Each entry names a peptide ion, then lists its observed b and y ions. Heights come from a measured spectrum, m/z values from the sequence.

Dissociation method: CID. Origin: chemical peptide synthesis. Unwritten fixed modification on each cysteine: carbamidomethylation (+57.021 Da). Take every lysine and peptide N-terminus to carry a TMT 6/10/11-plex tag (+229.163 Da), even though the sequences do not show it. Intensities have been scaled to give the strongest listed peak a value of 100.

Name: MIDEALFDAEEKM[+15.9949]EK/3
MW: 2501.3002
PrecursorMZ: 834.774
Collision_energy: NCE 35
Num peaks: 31
361.211 15 b1
376.276 26 y1
474.295 15 b2
505.318 21 y2
569.831 9 y5(2+)
589.322 72 b3
634.352 6 y6(2+)
652.354 6 y3
669.871 79 y7(2+)
718.364 22 b4
727.384 7 y8(2+)
789.401 29 b5
800.918 9 y9(2+)
857.460 7 y10(2+)
892.979 12 y11(2+)
902.485 26 b6
925.984 76 b12(2+)
957.500 51 y12(2+)
999.502 7 b13(2+)
1009.612 6 y4
1015.014 21 y13(2+)
1049.554 15 b7
1064.023 22 b14(2+)
1071.556 19 y14(2+)
1138.654 4 y5
1164.581 100 b8
1235.618 6 b9
1267.697 1 y6
1338.734 1 y7
1364.661 10 b10
1493.703 10 b11

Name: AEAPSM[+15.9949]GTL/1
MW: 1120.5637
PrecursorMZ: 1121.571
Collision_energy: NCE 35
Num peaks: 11
430.250 55 b2
501.287 100 b3
524.238 2 y5
598.340 5 b4
621.291 38 y6
685.372 21 b5
692.328 20 y7
821.371 5 y8
832.407 27 b6
889.429 17 b7
990.476 52 b8

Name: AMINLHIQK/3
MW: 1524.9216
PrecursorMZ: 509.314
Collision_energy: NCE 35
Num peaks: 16
252.671 2 y2(2+)
301.207 2 b1
309.213 5 y3(2+)
376.276 27 y1
377.742 31 y4(2+)
434.284 6 y5(2+)
455.263 100 b6(2+)
491.306 1 y6(2+)
504.334 72 y2
545.332 3 b3
613.368 3 y8(2+)
617.418 80 y3
659.375 25 b4
754.477 8 y4
772.459 71 b5
909.518 5 b6

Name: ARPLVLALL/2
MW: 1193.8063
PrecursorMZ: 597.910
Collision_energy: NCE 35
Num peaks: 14
245.186 5 y2
334.226 1 b4(2+)
383.760 5 b5(2+)
440.303 23 b6(2+)
457.308 2 b2
475.821 88 b7(2+)
532.363 100 b8(2+)
554.361 3 b3
667.445 1 b4
738.512 3 y7
766.514 7 b5
879.598 10 b6
950.635 28 b7
1063.719 3 b8

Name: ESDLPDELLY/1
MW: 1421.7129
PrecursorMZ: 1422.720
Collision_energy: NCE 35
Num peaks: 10
446.245 3 b2
561.272 71 b3
674.356 46 b4
749.372 2 y6
771.409 2 b5
862.456 4 y7
886.436 72 b6
1015.478 51 b7
1128.562 76 b8
1241.646 100 b9

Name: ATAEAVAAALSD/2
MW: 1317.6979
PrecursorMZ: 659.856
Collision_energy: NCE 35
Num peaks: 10
334.161 25 y3
405.198 25 y4
476.235 25 y5
547.272 62 y6
602.335 12 b4
673.372 12 b5
772.440 75 b6
843.477 50 b7
914.514 87 b8
985.552 100 b9

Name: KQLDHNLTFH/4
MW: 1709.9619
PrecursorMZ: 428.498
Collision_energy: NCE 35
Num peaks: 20
156.077 21 y1
294.218 2 b1(2+)
303.145 6 y2
316.164 2 y5(2+)
358.247 5 b2(2+)
360.890 43 b5(3+)
384.693 18 y6(2+)
398.905 100 b6(3+)
404.193 22 y3
414.789 9 b3(2+)
436.599 15 b7(3+)
470.282 14 b8(3+)
472.302 70 b4(2+)
498.749 5 y8(2+)
517.277 20 y4
519.305 18 b9(3+)
540.832 40 b5(2+)
597.853 13 b6(2+)
631.320 16 y5
704.919 3 b8(2+)

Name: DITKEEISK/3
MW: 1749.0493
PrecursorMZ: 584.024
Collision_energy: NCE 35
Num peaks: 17
345.197 40 b1
376.276 20 y1
458.281 36 b2
463.308 49 y2
523.318 78 b5(2+)
559.329 11 b3
576.392 44 y3
587.840 31 b6(2+)
596.371 16 y6(2+)
644.382 49 b7(2+)
646.895 51 y7(2+)
687.898 24 b8(2+)
703.437 100 y8(2+)
705.434 31 y4
834.477 16 y5
1045.629 4 b5
1174.672 2 b6

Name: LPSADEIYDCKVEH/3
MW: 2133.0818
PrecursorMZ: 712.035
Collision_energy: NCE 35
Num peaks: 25
285.119 3 y2
343.254 12 b1
371.226 2 y4(2+)
384.188 3 y3
451.242 14 y5(2+)
508.755 6 y6(2+)
527.339 4 b3
590.287 14 y7(2+)
598.376 5 b4
646.829 12 y8(2+)
741.446 2 y4
768.864 3 y10(2+)
804.382 2 y11(2+)
842.446 29 b6
847.898 1 y12(2+)
875.958 20 b11(2+)
896.425 23 y13(2+)
901.476 12 y5
925.492 41 b12(2+)
955.530 18 b7
990.013 100 b13(2+)
1016.503 8 y6
1118.593 4 b8
1179.567 7 y7
1233.620 7 b9

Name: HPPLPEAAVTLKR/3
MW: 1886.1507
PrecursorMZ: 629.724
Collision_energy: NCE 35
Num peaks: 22
367.229 30 b1
450.761 1 b6(2+)
464.282 1 b2
486.279 3 b7(2+)
494.329 11 y7(2+)
521.798 6 b8(2+)
558.851 1 y8(2+)
561.335 1 b3
571.332 4 b9(2+)
607.377 22 y9(2+)
621.856 2 b10(2+)
645.461 1 y3
663.919 3 y10(2+)
674.419 3 b4
712.445 7 y11(2+)
746.509 2 y4
760.972 100 y12(2+)
857.027 7 b12(2+)
900.514 3 b6
916.614 1 y6
987.651 1 y7
1213.747 3 y9

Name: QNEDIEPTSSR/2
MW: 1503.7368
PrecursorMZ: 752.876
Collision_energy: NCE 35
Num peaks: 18
262.151 2 y2
349.183 2 y3
358.229 12 b1
472.272 6 b2
547.283 94 y5
574.265 1 y10(2+)
601.314 17 b3
676.326 9 y6
716.341 100 b4
789.410 77 y7
829.425 19 b5
904.437 14 y8
958.468 99 b6
1033.480 5 y9
1147.523 16 y10
1156.568 4 b8
1243.600 2 b9
1330.632 5 b10